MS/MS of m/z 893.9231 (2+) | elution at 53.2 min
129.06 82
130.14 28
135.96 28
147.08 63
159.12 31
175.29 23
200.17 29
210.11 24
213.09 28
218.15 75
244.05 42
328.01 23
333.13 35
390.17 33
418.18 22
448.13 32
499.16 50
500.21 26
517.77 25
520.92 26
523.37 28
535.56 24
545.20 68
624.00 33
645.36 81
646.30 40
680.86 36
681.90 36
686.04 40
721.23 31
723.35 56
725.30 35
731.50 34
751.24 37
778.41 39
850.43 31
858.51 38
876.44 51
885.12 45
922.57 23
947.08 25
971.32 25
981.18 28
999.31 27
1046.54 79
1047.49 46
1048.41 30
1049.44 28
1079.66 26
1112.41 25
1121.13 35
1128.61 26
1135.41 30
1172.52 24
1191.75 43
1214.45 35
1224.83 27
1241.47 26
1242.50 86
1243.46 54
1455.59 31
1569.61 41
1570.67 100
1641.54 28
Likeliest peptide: SRGFGFVTFENPDDAK [very strong]
Share of listed intensity explained: 34% | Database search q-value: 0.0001
Annotated peaks:
129.06	y1-H2O+
147.08	y1+
218.15	y2+
244.05	b2+
333.13	y3+
448.13	y4+ or b4+
545.20	y5+
723.35	a7+
751.24	b7+
850.43	y15++
885.12	prec-H2O++
999.31	b9+
1128.61	b10+
1135.41	y10+
1242.50	b11+
1243.46	b11+ 13C
1569.61	b14+

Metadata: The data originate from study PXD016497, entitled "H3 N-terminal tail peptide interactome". The material is from Xenopus laevis. Recorded for this sample: material: egg extract; extract: biotinylated H3.3 N-terminal tail peptide pull-down, streptavidin beads. Peptides were generated by digestion with trypsin. The fragmentation method was HCD, and the measurements were made on Orbitrap Fusion. Expect fragment mass errors of up to 0.5 m/z.